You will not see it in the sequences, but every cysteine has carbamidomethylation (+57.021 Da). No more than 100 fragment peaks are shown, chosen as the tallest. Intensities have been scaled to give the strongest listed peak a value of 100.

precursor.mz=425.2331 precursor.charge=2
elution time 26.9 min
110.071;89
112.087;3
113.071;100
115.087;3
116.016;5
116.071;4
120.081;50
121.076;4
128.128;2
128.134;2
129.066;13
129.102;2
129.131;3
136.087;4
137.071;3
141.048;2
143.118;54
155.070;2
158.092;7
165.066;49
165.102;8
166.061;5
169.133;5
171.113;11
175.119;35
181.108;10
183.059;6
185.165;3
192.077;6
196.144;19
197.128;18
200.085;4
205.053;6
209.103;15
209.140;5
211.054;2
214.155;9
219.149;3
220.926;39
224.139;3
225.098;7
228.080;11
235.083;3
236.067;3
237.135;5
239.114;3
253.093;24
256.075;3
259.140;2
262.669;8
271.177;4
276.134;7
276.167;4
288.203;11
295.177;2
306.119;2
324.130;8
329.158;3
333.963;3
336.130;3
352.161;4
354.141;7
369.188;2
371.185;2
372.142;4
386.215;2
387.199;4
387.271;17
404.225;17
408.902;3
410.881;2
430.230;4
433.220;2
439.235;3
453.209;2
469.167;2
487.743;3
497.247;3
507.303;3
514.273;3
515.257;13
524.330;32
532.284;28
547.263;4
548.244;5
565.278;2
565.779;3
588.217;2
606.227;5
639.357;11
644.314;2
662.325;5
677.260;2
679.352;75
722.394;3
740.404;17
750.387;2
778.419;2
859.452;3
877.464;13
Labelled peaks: {"y1": 175.119, "y2": 276.167, "y3": 404.225, "y4": 532.284, "y5": 679.352, "y6": 778.419, "b2": 171.113, "y1-NH3": 158.092, "y2-NH3": 259.140, "y3-H2O": 386.215, "y3-NH3": 387.199, "y4-H2O": 514.273, "y4-NH3": 515.257, "y5-NH3": 662.325, "a2": 143.118, "imm(R-NH3)": 112.087, "imm(F)": 120.081}
ID: AVFQQTR (0.99)
Molecular formula: C37H60N12O11 | Mass error: +1.4 ppm | Backbone bonds with an ion: 6 of 6 | Source protein: Adhesion G-protein coupled receptor G1 (Adgrg1, Q8K209) | Protein's organism: Mus musculus | Residues whose order the peaks leave open: none

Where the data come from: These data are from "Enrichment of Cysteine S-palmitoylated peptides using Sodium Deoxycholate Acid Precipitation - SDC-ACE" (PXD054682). The study covers Acyrthosiphon pisum and Mus musculus. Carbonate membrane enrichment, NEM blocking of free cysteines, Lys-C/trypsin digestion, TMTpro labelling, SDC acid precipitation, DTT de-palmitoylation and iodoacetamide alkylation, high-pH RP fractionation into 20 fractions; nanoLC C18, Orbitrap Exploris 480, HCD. Conditions of this sample: material: tissue membrane protein fraction (pooled TMT mix of six tissues); tmt channels: kidney, heart, brain, liver, brown adipose tissue, white adipose tissue (2 replicates each), tissue mixture; extract: SDC-ACE enriched de-palmitoylated peptides; method: TMTpro labelling, high pH RP fractionation, Orbitrap Exploris 480, HCD; fraction: high pH fraction 02. The proteins underwent trypsin digestion. How were the ions fragmented? By HCD.